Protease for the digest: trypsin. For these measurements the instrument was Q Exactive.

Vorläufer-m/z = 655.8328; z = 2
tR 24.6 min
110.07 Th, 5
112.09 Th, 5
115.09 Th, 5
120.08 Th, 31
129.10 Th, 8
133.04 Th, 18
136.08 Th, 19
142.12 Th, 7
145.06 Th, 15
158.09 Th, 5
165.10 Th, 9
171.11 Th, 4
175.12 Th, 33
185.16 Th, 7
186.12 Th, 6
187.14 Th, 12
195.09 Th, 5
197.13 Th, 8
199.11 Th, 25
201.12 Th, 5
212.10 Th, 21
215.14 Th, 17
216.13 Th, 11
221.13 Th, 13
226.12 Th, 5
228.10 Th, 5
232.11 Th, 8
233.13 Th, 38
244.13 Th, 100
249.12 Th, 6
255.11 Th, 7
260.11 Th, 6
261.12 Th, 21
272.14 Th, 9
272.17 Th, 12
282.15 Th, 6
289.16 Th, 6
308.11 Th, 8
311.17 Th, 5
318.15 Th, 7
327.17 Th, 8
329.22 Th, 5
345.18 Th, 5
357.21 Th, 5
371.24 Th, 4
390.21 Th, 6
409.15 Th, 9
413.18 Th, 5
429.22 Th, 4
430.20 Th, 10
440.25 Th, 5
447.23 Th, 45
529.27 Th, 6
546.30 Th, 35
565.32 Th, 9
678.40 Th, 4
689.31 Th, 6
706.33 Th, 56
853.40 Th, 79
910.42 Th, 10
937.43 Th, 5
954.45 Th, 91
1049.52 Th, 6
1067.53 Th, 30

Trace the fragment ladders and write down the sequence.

For precursor m/z 655.8328 and charge 2+: neutral mass 1309.651 Da.

The y ladder begins at 19.018 (water plus a proton) and is read from the C-terminus:
y1 175.12: +156.10 = R
y2 289.16: +114.04 = N
y3 390.21: +101.05 = T
y4 447.23: +57.02 = G
y5 546.30: +99.07 = V
y6 706.33: +160.03 = C(+57.02)
y7 853.40: +147.07 = F
y8 954.45: +101.05 = T
y9 1067.53: +113.08 = L/I
Spacing between the final y ion and MH+: 243.13 = a mass that would fit D + K, or R + S

Reading from the N-terminal end, the b series starts at a proton (1.007):
b2 145.06: +144.05 = a mass that would fit G + S
b3 244.13: +99.07 = V
b4 357.21: +113.08 = L/I

From these steps alone: {144.05}VLTFC[Carbamidomethyl]VGTNR. Mass does not tell L from I, so L stands for either.

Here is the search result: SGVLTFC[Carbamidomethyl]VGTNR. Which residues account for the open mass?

SG accounts for the 144.05 gap (calc. 144.053).
Calculated mass 1309.645 Da; observed 1309.651 Da.

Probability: 99%
Ion assignments:
y1 175.12
y2 289.16
y3 390.21
y4 447.23
y5 546.30
y6 706.33
y7 853.40
y8 954.45
y9 1067.53
b2 145.06
b3 244.13
b4 357.21
y1-NH3 158.09
y2-NH3 272.14
y4-H2O 429.22
y4-NH3 430.20
y5-NH3 529.27
y6-NH3 689.31
y8-NH3 937.43
y9-H2O 1049.52
b3-H2O 226.12
b5-H2O 440.25
a3 216.13
a4 329.22
int. LT-CO 187.14
int. LT-H2O 197.13
int. LT 215.14
int. TF-CO 221.13
int. C[Carbamidomethyl]V-CO 232.11
int. TF 249.12
int. C[Carbamidomethyl]V 260.11
int. FC[Carbamidomethyl] 308.11
int. TFC[Carbamidomethyl] 409.15
imm. R-NH3 112.09
imm. F 120.08
imm. C(cam) 133.04